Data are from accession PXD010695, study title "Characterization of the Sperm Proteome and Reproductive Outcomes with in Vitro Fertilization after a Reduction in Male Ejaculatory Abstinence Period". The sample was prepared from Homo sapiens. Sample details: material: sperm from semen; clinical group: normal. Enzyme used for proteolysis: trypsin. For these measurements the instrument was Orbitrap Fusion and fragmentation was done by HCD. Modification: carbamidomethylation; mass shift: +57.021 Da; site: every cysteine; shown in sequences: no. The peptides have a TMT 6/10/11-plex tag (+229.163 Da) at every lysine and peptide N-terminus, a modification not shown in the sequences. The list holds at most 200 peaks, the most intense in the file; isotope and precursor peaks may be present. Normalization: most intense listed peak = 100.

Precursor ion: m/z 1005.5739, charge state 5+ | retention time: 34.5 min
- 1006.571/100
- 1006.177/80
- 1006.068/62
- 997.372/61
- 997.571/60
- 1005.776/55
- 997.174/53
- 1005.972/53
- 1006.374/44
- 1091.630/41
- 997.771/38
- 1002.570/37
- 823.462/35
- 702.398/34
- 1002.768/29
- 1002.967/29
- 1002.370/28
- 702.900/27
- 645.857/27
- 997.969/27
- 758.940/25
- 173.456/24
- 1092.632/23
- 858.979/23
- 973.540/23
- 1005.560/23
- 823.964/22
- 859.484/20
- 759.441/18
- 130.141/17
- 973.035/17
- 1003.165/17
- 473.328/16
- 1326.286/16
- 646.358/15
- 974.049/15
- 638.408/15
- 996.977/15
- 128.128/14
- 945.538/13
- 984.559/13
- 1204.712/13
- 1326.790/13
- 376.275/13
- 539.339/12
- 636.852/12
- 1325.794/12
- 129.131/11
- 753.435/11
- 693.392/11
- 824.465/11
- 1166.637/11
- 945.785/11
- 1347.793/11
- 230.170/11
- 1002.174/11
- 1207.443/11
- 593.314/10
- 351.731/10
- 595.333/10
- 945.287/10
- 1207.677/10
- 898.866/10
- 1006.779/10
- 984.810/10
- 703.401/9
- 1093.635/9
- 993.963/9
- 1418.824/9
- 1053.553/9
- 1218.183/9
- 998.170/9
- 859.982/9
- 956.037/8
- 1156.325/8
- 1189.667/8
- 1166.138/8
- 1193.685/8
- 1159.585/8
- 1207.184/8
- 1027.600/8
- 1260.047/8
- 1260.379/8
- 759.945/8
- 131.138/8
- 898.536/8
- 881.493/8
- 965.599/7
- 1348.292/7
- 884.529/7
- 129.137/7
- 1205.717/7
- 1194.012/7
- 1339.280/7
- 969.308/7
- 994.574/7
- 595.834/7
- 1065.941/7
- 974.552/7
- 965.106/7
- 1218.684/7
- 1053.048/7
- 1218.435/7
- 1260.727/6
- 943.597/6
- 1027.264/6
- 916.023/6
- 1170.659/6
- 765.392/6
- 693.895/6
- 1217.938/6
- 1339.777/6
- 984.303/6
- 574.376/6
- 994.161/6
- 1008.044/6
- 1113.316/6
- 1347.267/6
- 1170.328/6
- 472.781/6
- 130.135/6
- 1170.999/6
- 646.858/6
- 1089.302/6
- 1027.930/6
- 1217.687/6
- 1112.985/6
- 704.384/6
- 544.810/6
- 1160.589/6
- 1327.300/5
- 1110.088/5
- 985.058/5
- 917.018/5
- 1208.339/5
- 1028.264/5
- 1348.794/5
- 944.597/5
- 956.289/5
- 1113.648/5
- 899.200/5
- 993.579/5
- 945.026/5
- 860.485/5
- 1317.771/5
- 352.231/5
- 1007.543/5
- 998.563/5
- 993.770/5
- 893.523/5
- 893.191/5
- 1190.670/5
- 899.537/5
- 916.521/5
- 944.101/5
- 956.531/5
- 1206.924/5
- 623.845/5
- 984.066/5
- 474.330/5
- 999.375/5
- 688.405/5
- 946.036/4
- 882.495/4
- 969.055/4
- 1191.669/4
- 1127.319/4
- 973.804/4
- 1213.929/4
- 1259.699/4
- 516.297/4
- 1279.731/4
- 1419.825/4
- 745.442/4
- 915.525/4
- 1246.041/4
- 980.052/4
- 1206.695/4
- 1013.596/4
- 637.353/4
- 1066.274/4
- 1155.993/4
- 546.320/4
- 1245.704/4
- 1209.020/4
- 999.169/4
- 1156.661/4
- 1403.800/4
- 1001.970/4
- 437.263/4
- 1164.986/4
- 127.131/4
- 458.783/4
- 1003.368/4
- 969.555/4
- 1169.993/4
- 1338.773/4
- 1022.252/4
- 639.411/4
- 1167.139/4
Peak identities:
m/z 1091.630: y7
m/z 1002.570: parent-NH3(5+) 2nd isotope
m/z 823.462: b12(2+)
m/z 702.398: b10(2+)
m/z 1002.768: parent-NH3(5+) 3rd isotope
m/z 1002.370: parent-NH3(5+) isotope
m/z 702.900: b10(2+) isotope
m/z 645.857: b9(2+)
m/z 758.940: b11(2+)
m/z 1092.632: y7 isotope
m/z 858.979: b13(2+)
m/z 973.540: b15(2+) isotope
m/z 823.964: b12(2+) isotope
m/z 859.484: b13(2+) isotope
m/z 759.441: b11(2+) isotope
m/z 130.141: reporter
m/z 973.035: b15(2+)
m/z 646.358: b9(2+) isotope
m/z 974.049: b15(2+) 2nd isotope
m/z 638.408: y3
m/z 128.128: reporter
m/z 1204.712: y8
m/z 376.275: y1
m/z 539.339: y2
m/z 636.852: b9-H2O(2+)
m/z 129.131: reporter
m/z 753.435: y4
m/z 693.392: b10-H2O(2+)
m/z 824.465: b12(2+) 2nd isotope
m/z 1166.637: b18(2+) isotope
m/z 230.170: tag ion
m/z 1002.174: parent-NH3(5+)
m/z 351.731: b2(2+)
m/z 595.333: b8(2+)
m/z 898.866: y19(3+) isotope
m/z 703.401: b10(2+) 2nd isotope
m/z 1093.635: y7 2nd isotope
m/z 1053.553: b16(2+) isotope
m/z 859.982: b13(2+) 2nd isotope
m/z 1189.667: b8
m/z 1166.138: b18(2+)
m/z 1027.600: y22(3+) isotope
m/z 759.945: b11(2+) 2nd isotope
m/z 131.138: reporter
m/z 898.536: y19(3+)
m/z 881.493: y5
m/z 129.137: reporter
m/z 1205.717: y8 isotope
m/z 1339.280: y19-NH3(2+) isotope
m/z 994.574: y6
m/z 595.834: b8(2+) isotope
m/z 974.552: b15(2+) 3rd isotope
m/z 965.106: y12(2+)
m/z 1053.048: b16(2+)
m/z 1027.264: y22(3+)
m/z 916.023: b14(2+) isotope
m/z 1170.659: y26(3+) 2nd isotope
m/z 693.895: b10-H2O(2+) isotope
m/z 1339.777: y19-NH3(2+) 2nd isotope
m/z 1170.328: y26(3+) isotope
m/z 472.781: b5(2+)
m/z 130.135: reporter
m/z 1170.999: y26(3+) 3rd isotope
m/z 646.858: b9(2+) 2nd isotope
m/z 1027.930: y22(3+) 2nd isotope
m/z 544.810: b7(2+)
m/z 917.018: b14(2+) 3rd isotope
m/z 1028.264: y22(3+) 3rd isotope
m/z 899.200: y19(3+) 2nd isotope
m/z 860.485: b13(2+) 3rd isotope
m/z 352.231: b2(2+) isotope
m/z 1190.670: b8 isotope
m/z 899.537: y19(3+) 3rd isotope
m/z 916.521: b14(2+) 2nd isotope
m/z 882.495: y5 isotope
m/z 1191.669: b8 2nd isotope
m/z 516.297: b6(2+)
m/z 915.525: b14(2+)
m/z 637.353: b9-H2O(2+) isotope
m/z 546.320: y7(2+)
m/z 1403.800: b10
m/z 1001.970: parent-H2O(5+)
m/z 437.263: b4(2+)
m/z 127.131: reporter
m/z 1169.993: y26(3+)
m/z 1338.773: y19-NH3(2+)
m/z 639.411: y3 isotope
m/z 1167.139: b18(2+) 2nd isotope
Ranked matches:
- KDGNASGTTLLEALDCILPPTRPTDKPLR[Deamidated]LPLQDVYK (80%)
- KDGNASGTTLLEALDCILPPTR[Deamidated]PTDKPLRLPLQDVYK (10%)
The peaks do not settle the modification site.